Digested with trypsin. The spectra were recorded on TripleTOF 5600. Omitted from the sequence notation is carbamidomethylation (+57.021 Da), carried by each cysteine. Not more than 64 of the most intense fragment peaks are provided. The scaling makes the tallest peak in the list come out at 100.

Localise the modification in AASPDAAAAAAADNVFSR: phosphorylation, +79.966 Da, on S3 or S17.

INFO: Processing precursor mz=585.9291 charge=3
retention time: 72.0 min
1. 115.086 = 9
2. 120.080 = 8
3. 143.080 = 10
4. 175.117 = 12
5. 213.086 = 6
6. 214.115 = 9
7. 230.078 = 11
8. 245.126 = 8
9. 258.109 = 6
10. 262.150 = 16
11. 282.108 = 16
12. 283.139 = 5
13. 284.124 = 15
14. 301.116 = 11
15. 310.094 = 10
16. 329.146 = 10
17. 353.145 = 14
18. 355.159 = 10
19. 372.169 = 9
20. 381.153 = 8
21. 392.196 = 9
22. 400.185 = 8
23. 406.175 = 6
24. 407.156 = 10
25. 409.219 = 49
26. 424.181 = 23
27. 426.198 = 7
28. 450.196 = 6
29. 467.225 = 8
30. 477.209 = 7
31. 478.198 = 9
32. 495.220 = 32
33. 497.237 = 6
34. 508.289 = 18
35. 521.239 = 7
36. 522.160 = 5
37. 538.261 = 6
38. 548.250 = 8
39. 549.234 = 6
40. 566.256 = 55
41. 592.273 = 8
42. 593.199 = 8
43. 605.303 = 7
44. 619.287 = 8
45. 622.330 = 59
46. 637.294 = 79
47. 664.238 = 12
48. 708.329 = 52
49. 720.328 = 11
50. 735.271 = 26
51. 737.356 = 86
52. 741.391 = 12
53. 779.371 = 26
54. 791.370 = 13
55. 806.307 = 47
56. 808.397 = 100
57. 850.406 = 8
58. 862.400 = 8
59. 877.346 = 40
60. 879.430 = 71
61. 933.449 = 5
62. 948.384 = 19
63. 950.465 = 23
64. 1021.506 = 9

The modification is assigned to S3: AAS(ph)PDAAAAAAADNVFSR. Compatible with y6 at 737.356, y7 at 808.397 and y8 at 879.430: S3. Not compatible: S17.

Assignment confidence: 0.99
Ion assignments:
m/z 175.117: y1
m/z 262.150: y2
m/z 409.219: y3
m/z 508.289: y4
m/z 622.330: y5
m/z 737.356: y6
m/z 808.397: y7
m/z 879.430: y8
m/z 950.465: y9
m/z 1021.506: y10
m/z 143.080: b2
m/z 522.160: b5
m/z 593.199: b6
m/z 664.238: b7
m/z 735.271: b8
m/z 806.307: b9
m/z 877.346: b10
m/z 948.384: b11
m/z 245.126: y2-17
m/z 392.196: y3-17
m/z 605.303: y5-17
m/z 720.328: y6-17
m/z 791.370: y7-17
m/z 862.400: y8-17
m/z 933.449: y9-17
m/z 467.225: y9-17^2
m/z 538.261: y11-17^2
m/z 424.181: b5-98
m/z 495.220: b6-98
m/z 566.256: b7-98
m/z 637.294: b8-98
m/z 708.329: b9-98
m/z 779.371: b10-98
m/z 850.406: b11-98
m/z 115.086: a2
m/z 213.086: internal PD
m/z 230.078: internal DN
m/z 258.109: internal DAA
m/z 284.124: internal PDA
m/z 301.116: internal ADN
m/z 329.146: internal DNV
m/z 355.159: internal PDAA
m/z 400.185: internal ADNV
m/z 426.198: internal PDAAA
m/z 497.237: internal PDAAAA
m/z 120.080: F immonium